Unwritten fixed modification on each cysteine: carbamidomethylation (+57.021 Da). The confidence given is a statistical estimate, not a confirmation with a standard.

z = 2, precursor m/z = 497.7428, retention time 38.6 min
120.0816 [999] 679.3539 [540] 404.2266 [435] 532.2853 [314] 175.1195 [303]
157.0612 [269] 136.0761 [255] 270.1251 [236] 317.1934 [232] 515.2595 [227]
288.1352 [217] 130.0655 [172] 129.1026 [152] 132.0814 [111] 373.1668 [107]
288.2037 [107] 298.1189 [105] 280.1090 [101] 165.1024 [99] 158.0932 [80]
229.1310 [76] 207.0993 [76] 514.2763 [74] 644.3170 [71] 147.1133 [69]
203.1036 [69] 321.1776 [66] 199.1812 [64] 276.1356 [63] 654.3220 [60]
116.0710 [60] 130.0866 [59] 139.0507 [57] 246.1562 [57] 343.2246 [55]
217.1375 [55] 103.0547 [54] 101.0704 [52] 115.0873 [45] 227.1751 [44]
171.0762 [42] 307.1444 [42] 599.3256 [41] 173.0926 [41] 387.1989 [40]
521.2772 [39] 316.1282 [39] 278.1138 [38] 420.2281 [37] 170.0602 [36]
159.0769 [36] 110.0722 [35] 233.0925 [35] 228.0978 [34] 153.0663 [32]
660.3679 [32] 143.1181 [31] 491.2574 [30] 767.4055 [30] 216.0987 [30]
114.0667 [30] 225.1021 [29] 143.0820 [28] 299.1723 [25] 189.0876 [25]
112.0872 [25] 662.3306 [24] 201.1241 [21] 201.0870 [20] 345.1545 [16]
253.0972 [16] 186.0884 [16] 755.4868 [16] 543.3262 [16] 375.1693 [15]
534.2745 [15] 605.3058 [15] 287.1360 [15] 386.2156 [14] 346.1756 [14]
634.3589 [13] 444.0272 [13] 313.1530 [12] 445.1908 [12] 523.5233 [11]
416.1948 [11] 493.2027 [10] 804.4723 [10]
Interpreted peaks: 175.1195 is y1 +R; 246.1562 is y2 +A; 317.1934 is y3 +A; 404.2266 is y4 +S; 532.2853 is y5 +Q; 679.3539 is y6 +F; 316.1282 is b2 +EW; 158.0932 is y1-NH3; 229.1310 is y2-NH3; 386.2156 is y4-H2O; 387.1989 is y4-NH3; 514.2763 is y5-H2O; 515.2595 is y5-NH3; 662.3306 is y6-NH3; 298.1189 is b2-H2O; 445.1908 is b3-H2O; 288.1352 is a2; 115.0873 is internal AA-CO; 143.0820 is internal AA; 159.0769 is internal SA; 216.0987 is internal QS; 276.1356 is internal FQ; 287.1360 is internal QSA; 101.0704 is Imm-Q; 112.0872 is Imm-R-NH3; 120.0816 is Imm-F
Candidate peptides: {"EWFQSAAR": "high"}
Chemical formula: C45H63N13O13; Calculated mass: 993.4668 Da; Matched intensity: 54%; Cleavages seen: 6 of 7; Protein: Methyl-accepting chemotaxis protein (HMPREF9195_00325, A0AA87NN47)

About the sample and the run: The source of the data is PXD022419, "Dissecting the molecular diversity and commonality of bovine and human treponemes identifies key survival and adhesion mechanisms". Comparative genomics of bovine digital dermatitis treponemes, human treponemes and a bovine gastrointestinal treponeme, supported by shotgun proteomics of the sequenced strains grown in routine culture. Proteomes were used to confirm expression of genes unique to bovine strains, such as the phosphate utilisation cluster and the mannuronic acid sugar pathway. Sample conditions: material: cell pellet. Digestion was done with trypsin. Acquisition was done on Q Exactive.